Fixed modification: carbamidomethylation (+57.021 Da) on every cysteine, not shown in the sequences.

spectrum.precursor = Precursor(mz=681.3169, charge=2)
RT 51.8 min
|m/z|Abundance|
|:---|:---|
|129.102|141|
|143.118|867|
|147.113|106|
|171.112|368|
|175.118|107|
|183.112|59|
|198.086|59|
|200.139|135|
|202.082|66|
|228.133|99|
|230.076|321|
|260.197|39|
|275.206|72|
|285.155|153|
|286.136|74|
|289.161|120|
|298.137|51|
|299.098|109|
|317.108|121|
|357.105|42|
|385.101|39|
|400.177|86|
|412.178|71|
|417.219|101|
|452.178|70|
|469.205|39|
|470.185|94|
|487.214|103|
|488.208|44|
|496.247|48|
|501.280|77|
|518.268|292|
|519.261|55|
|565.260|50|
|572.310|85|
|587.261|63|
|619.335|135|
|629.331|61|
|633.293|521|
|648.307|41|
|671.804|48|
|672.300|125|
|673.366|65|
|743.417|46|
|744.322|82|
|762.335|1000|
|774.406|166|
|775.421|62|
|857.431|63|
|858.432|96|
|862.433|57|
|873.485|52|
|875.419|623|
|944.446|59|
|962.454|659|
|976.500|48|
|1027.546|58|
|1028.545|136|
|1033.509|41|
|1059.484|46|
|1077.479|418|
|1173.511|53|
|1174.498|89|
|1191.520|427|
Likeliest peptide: GINDSLEDTQNR
Estimated confidence: 99%
Modified residues: none | Elemental formula: C53H88N18O24 | Theoretical neutral mass: 1360.6219 Da | Precursor error: -1.9 ppm | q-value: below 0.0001 | Organism: Rhizobium johnstonii | Neutral mass: 1360.619 Da | Stretches of unproven order: G1-I2
Fragment matches: 175.118 (y1); 289.161 (y2); 417.219 (y3); 518.268 (y4); 633.293 (y5); 762.335 (y6); 875.419 (y7); 962.454 (y8); 1077.479 (y9); 1191.520 (y10); 171.112 (b2); 285.155 (b3); 400.177 (b4); 487.214 (b5); 744.322 (y6-H2O); 944.446 (y8-H2O); 1173.511 (y10-H2O); 1174.498 (y10-NH3); 587.261 (y10-H2O++); 469.205 (b5-H2O); 470.185 (b5-NH3); 143.118 (a2); 200.139 (int IN-CO); 202.082 (int ND-CO); 228.133 (int IN); 230.076 (int ND); 299.098 (int NDS-H2O); 317.108 (int NDS)

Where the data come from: Proteins were proteolysed with trypsin. Fragmentation: HCD; instrument: Orbitrap Exploris 480.